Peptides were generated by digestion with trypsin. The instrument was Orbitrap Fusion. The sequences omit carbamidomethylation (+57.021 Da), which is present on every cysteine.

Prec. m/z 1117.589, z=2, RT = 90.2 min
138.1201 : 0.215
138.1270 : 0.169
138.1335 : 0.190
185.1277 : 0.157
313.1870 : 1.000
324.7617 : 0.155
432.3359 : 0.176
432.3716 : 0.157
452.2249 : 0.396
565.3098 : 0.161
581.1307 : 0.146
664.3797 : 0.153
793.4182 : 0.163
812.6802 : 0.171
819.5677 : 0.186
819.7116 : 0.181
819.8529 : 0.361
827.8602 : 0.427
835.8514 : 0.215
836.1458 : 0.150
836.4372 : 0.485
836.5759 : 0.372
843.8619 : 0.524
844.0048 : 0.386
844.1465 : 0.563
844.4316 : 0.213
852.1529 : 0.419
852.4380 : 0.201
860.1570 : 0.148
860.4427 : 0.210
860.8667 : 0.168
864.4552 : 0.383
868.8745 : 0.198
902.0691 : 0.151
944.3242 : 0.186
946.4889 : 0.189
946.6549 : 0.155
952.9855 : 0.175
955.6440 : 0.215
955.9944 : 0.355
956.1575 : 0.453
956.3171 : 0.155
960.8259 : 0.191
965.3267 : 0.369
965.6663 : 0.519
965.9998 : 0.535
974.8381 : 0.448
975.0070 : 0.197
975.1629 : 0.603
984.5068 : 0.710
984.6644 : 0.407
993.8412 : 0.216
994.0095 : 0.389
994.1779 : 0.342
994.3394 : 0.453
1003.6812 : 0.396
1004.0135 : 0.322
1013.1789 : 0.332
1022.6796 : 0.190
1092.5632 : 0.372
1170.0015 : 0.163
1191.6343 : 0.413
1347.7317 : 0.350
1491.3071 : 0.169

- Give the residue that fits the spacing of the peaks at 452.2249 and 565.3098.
  The spacing of 113.0849 matches leucine or isoleucine (L/I), whose residue mass is 113.0841.

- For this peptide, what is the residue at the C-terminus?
  R, that is, arginine.

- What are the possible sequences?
  LAQLFDQAGVVEVAEVIYNR
Posterior probability: 0.90

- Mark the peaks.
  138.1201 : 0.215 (n/a)
138.1270 : 0.169 (n/a)
138.1335 : 0.190 (n/a)
185.1277 : 0.157 (b2)
313.1870 : 1.000 (b3)
324.7617 : 0.155 (n/a)
432.3359 : 0.176 (n/a)
432.3716 : 0.157 (n/a)
452.2249 : 0.396 (y3)
565.3098 : 0.161 (y4)
581.1307 : 0.146 (n/a)
664.3797 : 0.153 (y5)
793.4182 : 0.163 (y6)
812.6802 : 0.171 (n/a)
819.5677 : 0.186 (n/a)
819.7116 : 0.181 (n/a)
819.8529 : 0.361 (n/a)
827.8602 : 0.427 (n/a)
835.8514 : 0.215 (n/a)
836.1458 : 0.150 (n/a)
836.4372 : 0.485 (n/a)
836.5759 : 0.372 (n/a)
843.8619 : 0.524 (n/a)
844.0048 : 0.386 (n/a)
844.1465 : 0.563 (n/a)
844.4316 : 0.213 (n/a)
852.1529 : 0.419 (n/a)
852.4380 : 0.201 (n/a)
860.1570 : 0.148 (n/a)
860.4427 : 0.210 (n/a)
860.8667 : 0.168 (n/a)
864.4552 : 0.383 (y7)
868.8745 : 0.198 (n/a)
902.0691 : 0.151 (n/a)
944.3242 : 0.186 (n/a)
946.4889 : 0.189 (y8-NH3)
946.6549 : 0.155 (n/a)
952.9855 : 0.175 (y17-NH3++)
955.6440 : 0.215 (n/a)
955.9944 : 0.355 (n/a)
956.1575 : 0.453 (n/a)
956.3171 : 0.155 (n/a)
960.8259 : 0.191 (n/a)
965.3267 : 0.369 (n/a)
965.6663 : 0.519 (n/a)
965.9998 : 0.535 (n/a)
974.8381 : 0.448 (n/a)
975.0070 : 0.197 (n/a)
975.1629 : 0.603 (n/a)
984.5068 : 0.710 (n/a)
984.6644 : 0.407 (n/a)
993.8412 : 0.216 (n/a)
994.0095 : 0.389 (n/a)
994.1779 : 0.342 (n/a)
994.3394 : 0.453 (n/a)
1003.6812 : 0.396 (n/a)
1004.0135 : 0.322 (n/a)
1013.1789 : 0.332 (n/a)
1022.6796 : 0.190 (n/a)
1092.5632 : 0.372 (y9)
1170.0015 : 0.163 (n/a)
1191.6343 : 0.413 (y10)
1347.7317 : 0.350 (y12)
1491.3071 : 0.169 (n/a)

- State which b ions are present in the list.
  b2 and b3.